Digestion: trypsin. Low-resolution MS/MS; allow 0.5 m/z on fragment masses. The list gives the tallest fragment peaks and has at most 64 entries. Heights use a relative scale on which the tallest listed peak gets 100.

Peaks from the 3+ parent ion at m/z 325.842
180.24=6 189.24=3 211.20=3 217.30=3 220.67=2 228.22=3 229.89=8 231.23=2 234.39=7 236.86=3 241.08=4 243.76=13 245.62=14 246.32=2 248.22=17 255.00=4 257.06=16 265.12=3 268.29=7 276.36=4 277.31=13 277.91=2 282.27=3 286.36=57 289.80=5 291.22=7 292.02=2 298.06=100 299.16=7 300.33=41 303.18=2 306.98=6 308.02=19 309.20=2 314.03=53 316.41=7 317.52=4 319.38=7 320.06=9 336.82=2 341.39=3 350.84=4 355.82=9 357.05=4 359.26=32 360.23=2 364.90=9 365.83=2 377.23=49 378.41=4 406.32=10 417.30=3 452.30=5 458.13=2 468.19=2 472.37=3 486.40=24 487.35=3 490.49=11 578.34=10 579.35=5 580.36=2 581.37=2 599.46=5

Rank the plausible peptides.
ERAELETK - near certain, 99%

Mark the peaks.
- 243.76: b4++
- 245.62: y4++
- 248.22: y2
- 286.36: b2
- 300.33: b5++
- 320.06: precursor-H2O+++
- 355.82: b6-H2O++
- 364.90: b6++
- 377.23: y3
- 378.41: y3 isotope
- 406.32: b7-H2O++
- 486.40: b4
- 487.35: b4 isotope
- 490.49: y4
- 599.46: b5